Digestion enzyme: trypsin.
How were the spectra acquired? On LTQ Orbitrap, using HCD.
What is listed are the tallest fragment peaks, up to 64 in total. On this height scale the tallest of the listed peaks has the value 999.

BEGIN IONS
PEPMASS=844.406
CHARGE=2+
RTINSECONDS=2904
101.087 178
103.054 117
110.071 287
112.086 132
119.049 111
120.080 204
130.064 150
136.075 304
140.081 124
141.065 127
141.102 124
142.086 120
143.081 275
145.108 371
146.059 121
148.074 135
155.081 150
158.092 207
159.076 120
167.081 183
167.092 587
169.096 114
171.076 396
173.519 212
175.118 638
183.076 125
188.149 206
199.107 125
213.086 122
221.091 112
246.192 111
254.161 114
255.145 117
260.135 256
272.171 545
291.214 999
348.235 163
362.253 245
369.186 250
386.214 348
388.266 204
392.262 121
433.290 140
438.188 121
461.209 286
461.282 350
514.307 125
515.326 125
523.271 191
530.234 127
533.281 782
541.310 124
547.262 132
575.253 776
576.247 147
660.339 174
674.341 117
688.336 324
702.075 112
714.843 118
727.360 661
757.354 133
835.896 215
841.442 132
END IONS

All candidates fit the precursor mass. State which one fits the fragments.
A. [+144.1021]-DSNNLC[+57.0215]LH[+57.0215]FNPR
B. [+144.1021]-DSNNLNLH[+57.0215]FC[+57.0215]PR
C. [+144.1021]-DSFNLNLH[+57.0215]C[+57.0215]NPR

[+144.1021]-DSNNLC[+57.0215]LH[+57.0215]FNPR, choice A.

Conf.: 90%
Assignments: 533.281 -> y4 | 575.253 -> b4 | 727.360 -> y5 | 175.118 -> y1 | 272.171 -> y2 | 145.108 -> cleaved tag | 386.214 -> y3 | 688.336 -> b5 | 110.071 -> immonium H | 461.209 -> b3 | 260.135 -> b1 | 369.186 -> y3-NH3 | 835.896 -> precursor-NH3++ | 158.092 -> y1-NH3 | 120.080 -> immonium F | 660.339 -> a5 | 757.354 -> b11++ | 112.086 -> immonium R-NH3 | 547.262 -> a4 | 714.843 -> y11++ | 255.145 -> y2-NH3 | 254.161 -> y2-H2O